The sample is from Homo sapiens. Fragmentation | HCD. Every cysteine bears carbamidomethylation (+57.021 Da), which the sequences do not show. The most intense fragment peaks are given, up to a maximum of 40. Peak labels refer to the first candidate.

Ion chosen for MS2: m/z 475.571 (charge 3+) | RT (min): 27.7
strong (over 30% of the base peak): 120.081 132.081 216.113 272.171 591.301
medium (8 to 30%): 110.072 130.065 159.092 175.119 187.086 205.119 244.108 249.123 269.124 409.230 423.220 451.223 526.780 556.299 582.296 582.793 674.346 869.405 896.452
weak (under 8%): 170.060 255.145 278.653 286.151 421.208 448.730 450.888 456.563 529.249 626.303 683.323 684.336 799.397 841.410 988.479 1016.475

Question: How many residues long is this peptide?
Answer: Residues: 11.

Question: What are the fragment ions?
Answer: 110.072 is imm H; 120.081 is imm F; 159.092 is imm W; 175.119 is y(1)+; 205.119 is y(3)++; 216.113 is a(2)+; 244.108 is b(2)+; 255.145 is y(2)-NH3+; 272.171 is y(2)+; 278.653 is y(4)++; 286.151 is internal-ER; 409.230 is y(3)+; 448.730 is y(7)++; 456.563 is y(10)+++; 526.780 is y(8)++; 529.249 is b(4)+; 556.299 is y(4)+; 582.296 is y(9)-H2O++; 582.793 is y(9)-NH3++; 591.301 is y(9)++; 626.303 is b(5)+; 683.323 is b(6)+; 684.336 is y(10)++; 799.397 is y(6)+; 841.410 is a(7)+; 869.405 is b(7)+; 896.452 is y(7)+; 988.479 is a(8)+; 1016.475 is b(8)+

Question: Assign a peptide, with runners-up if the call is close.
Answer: GWERPGWFHPR [0.99]